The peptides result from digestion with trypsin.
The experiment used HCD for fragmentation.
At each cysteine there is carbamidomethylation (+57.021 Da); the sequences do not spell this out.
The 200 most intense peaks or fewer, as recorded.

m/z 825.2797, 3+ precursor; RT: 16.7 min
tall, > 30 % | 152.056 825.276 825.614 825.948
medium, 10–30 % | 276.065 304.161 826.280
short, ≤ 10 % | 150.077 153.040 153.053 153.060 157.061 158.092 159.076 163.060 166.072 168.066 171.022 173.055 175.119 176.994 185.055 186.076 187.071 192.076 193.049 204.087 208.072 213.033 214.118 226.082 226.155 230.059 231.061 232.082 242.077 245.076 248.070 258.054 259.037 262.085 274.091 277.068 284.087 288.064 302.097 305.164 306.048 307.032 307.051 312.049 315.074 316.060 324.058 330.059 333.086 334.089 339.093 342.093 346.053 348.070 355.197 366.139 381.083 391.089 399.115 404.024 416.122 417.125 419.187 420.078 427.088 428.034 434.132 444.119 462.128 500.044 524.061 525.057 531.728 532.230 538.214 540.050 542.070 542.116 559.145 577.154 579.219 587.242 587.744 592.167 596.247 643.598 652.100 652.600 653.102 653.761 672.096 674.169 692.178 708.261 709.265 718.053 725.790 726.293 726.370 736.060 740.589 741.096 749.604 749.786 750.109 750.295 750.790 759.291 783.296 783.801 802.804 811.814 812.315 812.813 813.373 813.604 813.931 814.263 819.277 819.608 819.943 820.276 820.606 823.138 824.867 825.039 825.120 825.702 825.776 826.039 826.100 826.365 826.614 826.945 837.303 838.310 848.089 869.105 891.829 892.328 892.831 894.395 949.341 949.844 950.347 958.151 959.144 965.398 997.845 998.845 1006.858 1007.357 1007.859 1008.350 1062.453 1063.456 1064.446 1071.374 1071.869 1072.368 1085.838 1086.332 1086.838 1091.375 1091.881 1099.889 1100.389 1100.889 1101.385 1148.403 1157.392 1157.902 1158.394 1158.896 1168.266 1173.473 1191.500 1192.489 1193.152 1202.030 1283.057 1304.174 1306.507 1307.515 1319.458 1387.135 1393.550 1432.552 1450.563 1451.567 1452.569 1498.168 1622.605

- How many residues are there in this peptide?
  A total of 21 residues.

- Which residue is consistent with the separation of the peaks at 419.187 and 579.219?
  Observed difference: 160.032. Matching residue: cysteine (C) with carbamidomethylation. Residue mass: 160.031.

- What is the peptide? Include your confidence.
  CDGEDDCGDGSDEPKEECDER, 0.99

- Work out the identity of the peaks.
  158.09 [y1-NH3], 159.08 [internal-GE-CO], 173.06 [internal-DG], 175.12 [y1], 187.07 [internal-GE], 226.16 [internal-PK], 231.06 [internal-DD], 245.08 [internal-ED], 248.07 [a2], 258.05 [b2-H2O], 276.07 [b2], 277.07 [b2 M+1], 284.09 [internal-DGE-H2O], 302.10 [internal-DGE], 304.16 [y2], 305.16 [y2 M+1], 315.07 [b3-H2O], 333.09 [b3], 334.09 [b3 M+1], 355.20 [internal-EPK], 391.09 [internal-DDC], 417.13 [internal-DGED], 419.19 [y3], 434.13 [a4], 444.12 [b4-H2O], 462.13 [b4], 531.73 [y8++], 532.23 [y8++ M+1], 559.15 [b5-H2O], 577.15 [b5], 579.22 [y4], 587.24 [y9-H2O++], 587.74 [y9-H2O++ M+1], 596.25 [y9++], 653.76 [y10++], 674.17 [b6-H2O], 692.18 [b6], 708.26 [y5], 709.27 [y5 M+1], 725.79 [y12++], 726.29 [y12++ M+1], 759.29 [internal-PKEECD], 783.30 [y13++], 783.80 [y13++ M+1], 802.80 [y14-H2O++], 811.81 [y14++], 812.32 [y14++ M+1], 812.81 [y14++ M+2], 825.28 [p+++], 825.61 [p+++ M+1], 825.95 [p+++ M+2], 826.28 [p+++ M+3], 837.30 [y6], 838.31 [y6 M+1], 891.83 [y15++], 892.33 [y15++ M+1], 892.83 [y15++ M+2], 949.34 [y16++], 949.84 [y16++ M+1], 950.35 [y16++ M+2], 965.40 [y7], 997.85 [y17-H2O++], 1006.86 [y17++], 1007.36 [y17++ M+1], 1007.86 [y17++ M+2], 1062.45 [y8], 1063.46 [y8 M+1], 1071.37 [y18++], 1071.87 [y18++ M+1], 1072.37 [y18++ M+2], 1085.84 [b19++], 1086.33 [b19++ M+1], 1086.84 [b19++ M+2], 1091.38 [y19-NH3++], 1091.88 [y19-NH3++ M+1], 1099.89 [y19++], 1100.39 [y19++ M+1], 1100.89 [y19++ M+2], 1101.39 [y19++ M+3], 1148.40 [y20-H2O++], 1157.39 [y20++], 1157.90 [y20++ M+1], 1158.39 [y20++ M+2], 1158.90 [y20++ M+3], 1173.47 [y9-H2O], 1191.50 [y9], 1306.51 [y10], 1307.52 [y10 M+1], 1393.55 [y11], 1432.55 [y12-H2O], 1450.56 [y12], 1451.57 [y12 M+1], 1452.57 [y12 M+2], 1622.61 [y14]

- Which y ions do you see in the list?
  y1, y2, y3, y4, y5, y6, y7, y8, y9, y10, y11, y12, y13, y14, y15, y16, y17, y18, y19 and y20.